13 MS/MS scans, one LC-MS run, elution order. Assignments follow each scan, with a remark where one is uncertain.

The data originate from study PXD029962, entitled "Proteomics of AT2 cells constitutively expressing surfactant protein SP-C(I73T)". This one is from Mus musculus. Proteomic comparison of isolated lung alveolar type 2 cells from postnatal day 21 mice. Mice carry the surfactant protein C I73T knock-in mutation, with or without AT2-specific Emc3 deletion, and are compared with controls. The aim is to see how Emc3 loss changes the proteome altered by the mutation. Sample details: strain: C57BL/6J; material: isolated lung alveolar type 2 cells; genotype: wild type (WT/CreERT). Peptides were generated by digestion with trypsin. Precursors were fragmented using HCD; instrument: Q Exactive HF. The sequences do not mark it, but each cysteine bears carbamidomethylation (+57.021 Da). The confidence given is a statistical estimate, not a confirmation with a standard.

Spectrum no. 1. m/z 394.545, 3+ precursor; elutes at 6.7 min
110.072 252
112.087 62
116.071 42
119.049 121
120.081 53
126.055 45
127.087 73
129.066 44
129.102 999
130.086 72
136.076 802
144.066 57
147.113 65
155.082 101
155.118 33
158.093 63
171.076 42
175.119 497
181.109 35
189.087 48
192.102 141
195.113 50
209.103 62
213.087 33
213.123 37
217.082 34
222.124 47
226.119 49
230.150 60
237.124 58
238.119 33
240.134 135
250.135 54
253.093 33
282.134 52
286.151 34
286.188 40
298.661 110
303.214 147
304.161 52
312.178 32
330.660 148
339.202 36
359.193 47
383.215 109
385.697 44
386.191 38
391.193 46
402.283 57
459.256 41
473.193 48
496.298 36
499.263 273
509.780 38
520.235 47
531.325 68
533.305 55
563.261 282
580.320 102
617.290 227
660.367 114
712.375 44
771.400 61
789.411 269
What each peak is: imm Y at 136.076; y1+ at 175.119; y6+ at 789.411; y2+ at 303.214; y5+ at 660.367; y4+ at 531.325; y1-NH3+ at 158.093; imm R-NH3 at 112.087; y6-H2O+ at 771.400; a2+ at 237.124; y3+ at 402.283; int(TKE) at 359.193; y7++ at 459.256; y2-NH3+ at 286.188; y8++ at 509.780
Leading candidate: YTKEEEVKR
Posterior probability: 99%

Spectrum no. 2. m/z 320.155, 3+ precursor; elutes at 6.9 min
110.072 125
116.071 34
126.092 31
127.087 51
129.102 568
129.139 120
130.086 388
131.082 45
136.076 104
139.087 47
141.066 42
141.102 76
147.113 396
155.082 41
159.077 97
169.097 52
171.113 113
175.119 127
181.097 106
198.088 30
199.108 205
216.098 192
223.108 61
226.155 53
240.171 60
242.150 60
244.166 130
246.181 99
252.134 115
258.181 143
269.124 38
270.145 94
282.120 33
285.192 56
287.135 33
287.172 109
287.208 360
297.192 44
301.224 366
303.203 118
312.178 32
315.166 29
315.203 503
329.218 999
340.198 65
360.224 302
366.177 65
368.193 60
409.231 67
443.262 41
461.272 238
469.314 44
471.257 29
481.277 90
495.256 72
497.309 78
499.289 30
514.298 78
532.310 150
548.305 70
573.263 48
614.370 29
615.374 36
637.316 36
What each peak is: y1+ at 175.119; imm H at 110.072; imm Y at 136.076; b2+ at 159.077; y3+ at 409.231; a2+ at 131.082; b2-H2O+ at 141.066; y5+ at 637.316; y2+ at 312.178
Leading candidate: ASYNNPHR
Posterior probability: 90%

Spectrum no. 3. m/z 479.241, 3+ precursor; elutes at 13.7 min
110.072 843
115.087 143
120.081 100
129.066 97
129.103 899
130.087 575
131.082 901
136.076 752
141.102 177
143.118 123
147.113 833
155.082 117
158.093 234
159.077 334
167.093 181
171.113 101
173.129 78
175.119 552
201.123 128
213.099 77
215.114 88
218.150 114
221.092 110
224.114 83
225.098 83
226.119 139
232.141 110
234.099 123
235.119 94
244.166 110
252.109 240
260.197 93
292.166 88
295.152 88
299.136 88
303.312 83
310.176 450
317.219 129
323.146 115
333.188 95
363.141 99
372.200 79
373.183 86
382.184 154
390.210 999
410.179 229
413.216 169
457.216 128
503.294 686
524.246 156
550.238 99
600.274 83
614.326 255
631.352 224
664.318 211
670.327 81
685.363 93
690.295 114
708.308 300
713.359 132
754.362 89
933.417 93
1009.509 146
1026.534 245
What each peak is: y4+ at 390.210; a2+ at 131.082; imm H at 110.072; y5+ at 503.294; y1+ at 175.119; b2+ at 159.077; b9+ at 708.308; y6-NH3+ at 614.326; y11+ at 1026.534; int(GGH) at 252.109; y1-NH3+ at 158.093; b5+ at 410.179; y6+ at 631.352; int(PGSGPQ) at 524.246; a5+ at 382.184; y11-NH3+ at 1009.509; int(PQ) at 226.119; int(LG-CO) at 143.118; int(PG) at 155.082; int(AGGH) at 323.146; b9-H2O+ at 690.295; y2+ at 232.141; int(LG) at 171.113; int(AG) at 129.066; y3+ at 333.188; int(HP) at 235.119; b11+ at 933.417; int(PGSG) at 299.136; y2-NH3+ at 215.114; y4-NH3+ at 373.183; y4-H2O+ at 372.200
Leading candidate: SAGGHPGSGPQLGTGR
Posterior probability: 99%

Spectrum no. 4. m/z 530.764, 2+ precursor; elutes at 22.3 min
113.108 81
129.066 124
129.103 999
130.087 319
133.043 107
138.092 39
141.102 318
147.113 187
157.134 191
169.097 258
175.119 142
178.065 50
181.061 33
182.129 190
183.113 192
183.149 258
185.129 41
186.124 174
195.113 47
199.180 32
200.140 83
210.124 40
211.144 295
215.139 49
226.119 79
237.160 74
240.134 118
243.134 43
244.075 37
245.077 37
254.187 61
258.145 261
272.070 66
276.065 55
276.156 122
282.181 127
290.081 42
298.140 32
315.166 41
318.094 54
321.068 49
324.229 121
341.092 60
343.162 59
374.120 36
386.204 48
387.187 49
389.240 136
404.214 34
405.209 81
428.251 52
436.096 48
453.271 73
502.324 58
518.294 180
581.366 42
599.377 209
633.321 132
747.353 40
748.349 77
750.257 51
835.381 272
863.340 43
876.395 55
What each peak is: y1-H2O+ at 129.103; y1-NH3+ at 130.087; y2-H2O+ at 258.145; a2+ at 157.134; y1+ at 147.113; y2+ at 276.156; y7+ at 876.395; y3-NH3+ at 387.187; y3-H2O+ at 386.204; b2+ at 185.129; y6+ at 747.353; y3+ at 404.214
Leading candidate: ALEDEVQEK
Posterior probability: 99%
Likely interfering peptide: QVSDDLTER/2 at m/z 531.76, with y1+ at 175.119; b3+ at 315.166; y3+ at 405.209; y4+ at 518.294; y5+ at 633.321; y6+ at 748.349; y7+ at 835.381

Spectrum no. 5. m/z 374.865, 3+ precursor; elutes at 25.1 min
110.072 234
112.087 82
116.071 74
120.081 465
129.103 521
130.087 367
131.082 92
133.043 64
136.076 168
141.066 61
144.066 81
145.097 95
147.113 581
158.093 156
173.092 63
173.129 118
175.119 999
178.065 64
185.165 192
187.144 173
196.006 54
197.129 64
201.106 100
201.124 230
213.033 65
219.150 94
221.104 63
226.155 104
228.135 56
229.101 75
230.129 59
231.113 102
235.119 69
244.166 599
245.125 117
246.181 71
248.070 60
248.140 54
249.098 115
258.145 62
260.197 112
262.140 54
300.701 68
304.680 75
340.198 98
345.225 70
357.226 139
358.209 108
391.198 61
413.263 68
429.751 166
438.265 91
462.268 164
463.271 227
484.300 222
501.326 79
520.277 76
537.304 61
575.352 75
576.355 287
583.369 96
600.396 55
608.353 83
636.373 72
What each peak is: y1+ at 175.119; imm F at 120.081; y4-NH3+ at 484.300; y7-NH3++ at 429.751; y1-NH3+ at 158.093; y5-NH3+ at 583.369; y7++ at 438.265; imm R-NH3 at 112.087; y4+ at 501.326; y5++ at 300.701; y3-NH3+ at 413.263; imm C(cam) at 133.043; b2+ at 248.070; y5+ at 600.396
Leading candidate: SCQFVAVRR
Posterior probability: 90%

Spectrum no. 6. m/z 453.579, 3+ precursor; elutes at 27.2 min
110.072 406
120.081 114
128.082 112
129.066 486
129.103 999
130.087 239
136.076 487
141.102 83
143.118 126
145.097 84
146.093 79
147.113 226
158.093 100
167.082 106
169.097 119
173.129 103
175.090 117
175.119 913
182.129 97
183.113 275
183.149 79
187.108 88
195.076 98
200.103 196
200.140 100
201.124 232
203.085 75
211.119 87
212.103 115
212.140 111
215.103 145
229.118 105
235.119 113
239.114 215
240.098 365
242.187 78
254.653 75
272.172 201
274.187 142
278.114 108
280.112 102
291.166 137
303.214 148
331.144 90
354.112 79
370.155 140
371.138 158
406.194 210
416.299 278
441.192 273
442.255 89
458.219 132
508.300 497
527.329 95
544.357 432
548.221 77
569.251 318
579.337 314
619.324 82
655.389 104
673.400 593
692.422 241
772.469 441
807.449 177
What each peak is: y1+ at 175.119; y5+ at 673.400; y6+ at 772.469; y4+ at 544.357; b2-NH3+ at 240.098; b5-H2O+ at 569.251; y3+ at 416.299; b4-H2O+ at 441.192; b2-H2O+ at 239.114; b3-NH3+ at 371.138; y2+ at 303.214; b3-H2O+ at 370.155; y5-H2O+ at 655.389; y1-NH3+ at 158.093; y3-NH3++ at 200.140; y4-NH3+ at 527.329; int(QMA) at 331.144; y7-NH3++ at 442.255
Leading candidate: QQMAQVEQLKR
Posterior probability: 99%

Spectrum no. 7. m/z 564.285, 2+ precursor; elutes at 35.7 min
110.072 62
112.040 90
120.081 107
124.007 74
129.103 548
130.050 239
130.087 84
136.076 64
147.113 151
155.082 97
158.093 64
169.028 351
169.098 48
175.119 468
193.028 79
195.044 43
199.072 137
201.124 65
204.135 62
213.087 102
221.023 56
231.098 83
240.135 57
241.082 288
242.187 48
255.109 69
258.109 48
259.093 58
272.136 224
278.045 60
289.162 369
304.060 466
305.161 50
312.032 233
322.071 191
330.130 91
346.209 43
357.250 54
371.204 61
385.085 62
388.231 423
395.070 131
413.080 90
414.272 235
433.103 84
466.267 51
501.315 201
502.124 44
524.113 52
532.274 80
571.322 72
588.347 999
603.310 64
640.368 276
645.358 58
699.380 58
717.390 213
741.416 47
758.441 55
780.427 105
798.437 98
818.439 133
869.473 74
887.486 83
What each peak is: y1-H2O+ at 129.103; b2-H2O+ at 241.082; y6+ at 640.368; b1+ at 130.050; y4+ at 414.272; y1+ at 147.113; y8-H2O+ at 780.427; y8+ at 798.437; b3+ at 330.130; y1-NH3+ at 130.087; a2+ at 231.098; y9+ at 869.473; b2+ at 259.093; y3+ at 357.250; int(EAG) at 258.109; y2-H2O+ at 242.187; y7+ at 741.416
Leading candidate: [+42.0106]-SEAGTPEGPIK
Posterior probability: 99%

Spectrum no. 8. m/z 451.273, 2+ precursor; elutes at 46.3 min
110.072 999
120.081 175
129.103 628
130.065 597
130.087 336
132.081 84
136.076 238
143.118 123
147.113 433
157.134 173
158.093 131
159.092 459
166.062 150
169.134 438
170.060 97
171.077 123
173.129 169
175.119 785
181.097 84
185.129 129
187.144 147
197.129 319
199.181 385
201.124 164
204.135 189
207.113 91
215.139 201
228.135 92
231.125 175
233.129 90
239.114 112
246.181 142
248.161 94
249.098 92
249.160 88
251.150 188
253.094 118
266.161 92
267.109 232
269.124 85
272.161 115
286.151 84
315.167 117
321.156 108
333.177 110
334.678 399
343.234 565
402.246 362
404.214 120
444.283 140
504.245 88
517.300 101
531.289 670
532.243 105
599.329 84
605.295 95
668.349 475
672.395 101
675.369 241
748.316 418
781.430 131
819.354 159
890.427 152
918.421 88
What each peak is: y1-H2O+ at 129.103; y1+ at 147.113; a2+ at 199.181; y1-NH3+ at 130.087; y7+ at 675.369; y2+ at 204.135; y4+ at 404.214; y3-H2O+ at 315.167; y3+ at 333.177; y5+ at 517.300
Leading candidate: ILSALAEGK
Posterior probability: 90%

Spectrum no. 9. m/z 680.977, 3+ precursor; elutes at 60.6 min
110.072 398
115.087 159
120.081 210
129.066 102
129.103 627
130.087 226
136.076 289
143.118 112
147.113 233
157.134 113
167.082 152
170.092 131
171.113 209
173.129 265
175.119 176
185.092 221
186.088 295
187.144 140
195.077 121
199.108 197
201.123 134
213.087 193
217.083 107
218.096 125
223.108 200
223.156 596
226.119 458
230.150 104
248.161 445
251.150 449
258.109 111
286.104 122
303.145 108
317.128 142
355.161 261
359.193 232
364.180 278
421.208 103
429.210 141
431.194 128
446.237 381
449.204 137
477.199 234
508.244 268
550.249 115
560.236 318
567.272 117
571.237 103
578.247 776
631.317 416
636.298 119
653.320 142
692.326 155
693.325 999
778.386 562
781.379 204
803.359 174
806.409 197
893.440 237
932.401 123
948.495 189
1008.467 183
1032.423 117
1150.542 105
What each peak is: y6+ at 693.325; b5+ at 578.247; y1-H2O+ at 129.103; y2+ at 248.161; b5-H2O+ at 560.236; imm Y at 136.076; y4+ at 508.244; int(EPQ) at 355.161; y8+ at 893.440; int(PSYE) at 477.199; y1+ at 147.113; y3-H2O+ at 359.193; y1-NH3+ at 130.087; a2+ at 171.113; b2+ at 199.108; y7+ at 806.409; y9+ at 1008.467; b7+ at 803.359; int(GQM) at 317.128; b4+ at 449.204; b4-H2O+ at 431.194; b8+ at 932.401; y5+ at 636.298; a5+ at 550.249; y2-H2O+ at 230.150; a4+ at 421.208; int(PQETD) at 571.237
Leading candidate: TPSYEPQETDSLGQMETK
Posterior probability: 99%

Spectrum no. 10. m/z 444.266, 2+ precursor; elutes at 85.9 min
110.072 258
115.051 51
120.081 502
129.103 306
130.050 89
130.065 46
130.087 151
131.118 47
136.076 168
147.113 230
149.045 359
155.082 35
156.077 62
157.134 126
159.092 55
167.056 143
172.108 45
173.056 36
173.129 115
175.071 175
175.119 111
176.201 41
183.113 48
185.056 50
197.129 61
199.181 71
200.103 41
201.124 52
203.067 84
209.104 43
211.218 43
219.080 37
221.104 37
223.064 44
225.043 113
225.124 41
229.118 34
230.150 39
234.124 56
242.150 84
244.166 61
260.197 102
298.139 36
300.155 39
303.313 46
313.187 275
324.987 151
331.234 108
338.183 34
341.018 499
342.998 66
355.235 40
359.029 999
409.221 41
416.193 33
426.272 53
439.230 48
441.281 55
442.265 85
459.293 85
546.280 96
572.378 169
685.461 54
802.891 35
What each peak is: y1-H2O+ at 129.103; y1+ at 147.113; a2+ at 175.071; y5+ at 572.378; y1-NH3+ at 130.087; y3+ at 331.234; y2+ at 260.197; y4-NH3+ at 442.265; y4+ at 459.293; b2+ at 203.067; y4-H2O+ at 441.281; y6+ at 685.461; b2-H2O+ at 185.056; y4++ at 230.150; b3-H2O+ at 298.139
Leading candidate: DSLLQALK
Posterior probability: 99%

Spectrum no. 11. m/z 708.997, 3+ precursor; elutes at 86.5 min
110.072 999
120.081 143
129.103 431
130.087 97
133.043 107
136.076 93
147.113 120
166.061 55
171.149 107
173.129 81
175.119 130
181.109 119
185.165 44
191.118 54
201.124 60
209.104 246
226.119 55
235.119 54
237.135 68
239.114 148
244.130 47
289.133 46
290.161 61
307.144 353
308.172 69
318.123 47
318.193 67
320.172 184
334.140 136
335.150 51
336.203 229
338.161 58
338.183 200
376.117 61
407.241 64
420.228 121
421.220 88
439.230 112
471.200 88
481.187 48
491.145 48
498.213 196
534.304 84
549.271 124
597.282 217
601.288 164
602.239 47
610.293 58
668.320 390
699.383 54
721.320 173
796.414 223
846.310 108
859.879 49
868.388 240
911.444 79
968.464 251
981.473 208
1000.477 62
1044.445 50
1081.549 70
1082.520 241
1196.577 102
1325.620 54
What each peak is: imm H at 110.072; y5+ at 668.320; y8+ at 968.464; int(HA) at 209.104; b3+ at 336.203; y6+ at 796.414; y4+ at 597.282; y3+ at 498.213; imm F at 120.081; int(AFD) at 334.140; y1+ at 175.119; int(HA-CO) at 181.109; imm C(cam) at 133.043; a2+ at 171.149; y10+ at 1196.577; imm Y at 136.076; int(HAFD) at 471.200; y7+ at 911.444; y9+ at 1081.549; int(VHA) at 308.172; int(VH) at 237.135; b3-H2O+ at 318.193; b4+ at 407.241; int(DME) at 376.117; y11+ at 1325.620; y2+ at 335.150; b9+ at 1044.445; y14++ at 859.879; int(DMED) at 491.145; y3-NH3+ at 481.187; y2-NH3+ at 318.123; int(DK) at 244.130
Leading candidate: VVHAFDMEDLGDKAVYCR
Posterior probability: 90%

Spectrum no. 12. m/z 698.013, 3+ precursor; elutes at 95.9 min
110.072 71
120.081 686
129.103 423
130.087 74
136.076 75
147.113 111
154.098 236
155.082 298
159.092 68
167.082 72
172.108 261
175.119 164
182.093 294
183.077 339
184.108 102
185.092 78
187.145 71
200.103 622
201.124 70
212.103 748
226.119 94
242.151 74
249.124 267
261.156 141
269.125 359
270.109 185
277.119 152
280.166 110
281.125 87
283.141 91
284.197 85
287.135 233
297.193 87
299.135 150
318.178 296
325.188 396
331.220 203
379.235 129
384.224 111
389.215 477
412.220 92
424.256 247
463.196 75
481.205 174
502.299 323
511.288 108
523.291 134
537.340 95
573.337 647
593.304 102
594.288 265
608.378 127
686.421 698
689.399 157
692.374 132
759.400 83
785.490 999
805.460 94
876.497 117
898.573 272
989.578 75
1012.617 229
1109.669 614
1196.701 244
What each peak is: imm F at 120.081; a2+ at 249.124; y2+ at 331.220; y1+ at 175.119; b2+ at 277.119; y10++ at 523.291; imm W at 159.092
Leading candidate: FENGQWVADSVISGGVDRR
Posterior probability: 60%
Alternatives: anything else (prob. 40%)
Likely interfering peptide: QASPNIVIALAGNK/2 at m/z 698.41, with y1+ at 147.113; b2+ at 200.103; y2+ at 261.156; b3+ at 287.135; y3+ at 318.178; y4+ at 389.215; y5+ at 502.299; y6+ at 573.337; y7+ at 686.421; y8+ at 785.490; y9+ at 898.573; y10+ at 1012.617; y11+ at 1109.669; y12+ at 1196.701

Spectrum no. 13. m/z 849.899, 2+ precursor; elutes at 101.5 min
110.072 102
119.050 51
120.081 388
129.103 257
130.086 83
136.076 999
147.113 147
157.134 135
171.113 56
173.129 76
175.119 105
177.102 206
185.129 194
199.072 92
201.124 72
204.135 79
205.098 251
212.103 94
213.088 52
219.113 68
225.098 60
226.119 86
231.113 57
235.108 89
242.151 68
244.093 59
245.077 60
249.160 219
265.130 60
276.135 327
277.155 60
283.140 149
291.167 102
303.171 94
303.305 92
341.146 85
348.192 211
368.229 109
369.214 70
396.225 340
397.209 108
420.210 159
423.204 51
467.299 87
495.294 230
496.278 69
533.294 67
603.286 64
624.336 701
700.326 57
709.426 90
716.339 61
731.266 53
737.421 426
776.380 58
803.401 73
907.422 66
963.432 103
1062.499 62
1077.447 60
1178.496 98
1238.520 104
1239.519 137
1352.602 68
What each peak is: imm Y at 136.076; y1-H2O+ at 129.103; b3+ at 348.192; b2+ at 185.129; y4+ at 420.210; y1+ at 147.113; y11+ M+1 at 1239.519; a2+ at 157.134; y11+ at 1238.520; y3+ at 291.167; y1-NH3+ at 130.086; y2+ at 204.135; y5+ at 533.294; y8+ at 907.422; y7+ at 776.380
Leading candidate: LAYLSDEMNEIESGK
Posterior probability: 99%